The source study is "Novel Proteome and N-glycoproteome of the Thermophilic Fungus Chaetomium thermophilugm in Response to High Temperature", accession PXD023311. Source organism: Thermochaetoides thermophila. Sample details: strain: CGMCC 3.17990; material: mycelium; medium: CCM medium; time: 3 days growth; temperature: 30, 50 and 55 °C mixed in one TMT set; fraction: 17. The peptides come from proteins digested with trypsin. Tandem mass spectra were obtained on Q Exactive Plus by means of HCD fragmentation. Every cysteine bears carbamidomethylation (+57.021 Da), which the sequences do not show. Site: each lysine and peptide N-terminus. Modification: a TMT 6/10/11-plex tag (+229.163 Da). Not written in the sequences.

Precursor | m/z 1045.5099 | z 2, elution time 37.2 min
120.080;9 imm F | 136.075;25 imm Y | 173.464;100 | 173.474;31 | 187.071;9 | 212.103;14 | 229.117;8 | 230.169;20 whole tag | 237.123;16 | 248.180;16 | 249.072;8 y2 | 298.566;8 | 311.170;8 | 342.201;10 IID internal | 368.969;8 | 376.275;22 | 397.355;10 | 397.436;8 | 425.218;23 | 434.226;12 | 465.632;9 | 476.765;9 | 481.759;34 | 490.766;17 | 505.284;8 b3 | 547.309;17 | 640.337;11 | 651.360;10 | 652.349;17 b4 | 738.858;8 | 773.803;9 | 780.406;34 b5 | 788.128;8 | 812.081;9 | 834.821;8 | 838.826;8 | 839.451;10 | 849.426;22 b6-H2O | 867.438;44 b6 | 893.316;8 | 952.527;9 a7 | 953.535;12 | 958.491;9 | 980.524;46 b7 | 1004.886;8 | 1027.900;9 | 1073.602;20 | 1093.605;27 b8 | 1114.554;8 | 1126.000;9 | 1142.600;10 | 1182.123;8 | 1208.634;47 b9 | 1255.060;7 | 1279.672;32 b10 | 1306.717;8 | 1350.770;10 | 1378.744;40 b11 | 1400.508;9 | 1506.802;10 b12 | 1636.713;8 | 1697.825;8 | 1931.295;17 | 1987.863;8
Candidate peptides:
1. SSTFQSIIDAVQTYADD: almost certain
Elemental formula: C88[13C]4H141N20[15N]O34
Intensity explained: 39%
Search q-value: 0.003
Protein match: Glucoamylase (CTHT_0002240, G0RZA2)
Protein's organism: Chaetomium thermophilum
Cleavage: one end was not made by the enzyme
Order not fixed by the main ion series: S1-T3, T13-A15